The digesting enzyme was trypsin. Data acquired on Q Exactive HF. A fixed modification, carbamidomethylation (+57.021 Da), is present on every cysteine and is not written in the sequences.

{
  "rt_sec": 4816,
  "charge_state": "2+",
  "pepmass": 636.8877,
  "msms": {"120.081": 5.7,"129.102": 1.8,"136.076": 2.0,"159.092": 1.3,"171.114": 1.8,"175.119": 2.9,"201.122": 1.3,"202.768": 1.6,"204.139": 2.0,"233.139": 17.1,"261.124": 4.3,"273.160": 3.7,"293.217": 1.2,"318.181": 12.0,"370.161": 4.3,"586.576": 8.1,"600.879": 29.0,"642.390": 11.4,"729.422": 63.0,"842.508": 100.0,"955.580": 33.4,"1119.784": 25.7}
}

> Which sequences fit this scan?
#1 GLFIISPTGVLR | secure

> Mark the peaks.
immonium F at 120.081 | b2 at 171.114 | y1 at 175.119 | int(IS) at 201.122 | b3 at 318.181 | y6 at 642.390 | y7 at 729.422 | y8 at 842.508 | y9 at 955.580

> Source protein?
Peroxiredoxin (CHLRE_02g114600v5, A8I2V3), residues 128 to 139.